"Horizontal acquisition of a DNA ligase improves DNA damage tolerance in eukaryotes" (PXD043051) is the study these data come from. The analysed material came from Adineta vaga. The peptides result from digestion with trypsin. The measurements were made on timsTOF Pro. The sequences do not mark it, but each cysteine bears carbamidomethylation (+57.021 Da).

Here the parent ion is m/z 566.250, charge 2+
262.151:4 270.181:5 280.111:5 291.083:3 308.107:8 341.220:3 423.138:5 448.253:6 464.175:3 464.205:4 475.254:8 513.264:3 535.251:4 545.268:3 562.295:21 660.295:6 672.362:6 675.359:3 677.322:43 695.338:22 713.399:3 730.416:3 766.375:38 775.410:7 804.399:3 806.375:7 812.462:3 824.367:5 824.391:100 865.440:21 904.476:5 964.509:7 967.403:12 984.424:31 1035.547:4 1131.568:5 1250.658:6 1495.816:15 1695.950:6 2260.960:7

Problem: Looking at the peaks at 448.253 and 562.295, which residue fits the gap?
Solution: Between the peaks lies a gap of 114.042, matching asparagine (N), for which the residue mass is 114.043.

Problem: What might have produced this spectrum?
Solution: FCFDNSVSR
Match probability: 0.99

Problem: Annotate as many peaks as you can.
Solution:
- 262.151: y2
- 280.111: a2
- 308.107: b2
- 448.253: y4
- 545.268: y5-NH3
- 562.295: y5
- 660.295: y6-NH3
- 677.322: y6
- 806.375: y7-H2O
- 824.391: y7
- 967.403: y8-NH3
- 984.424: y8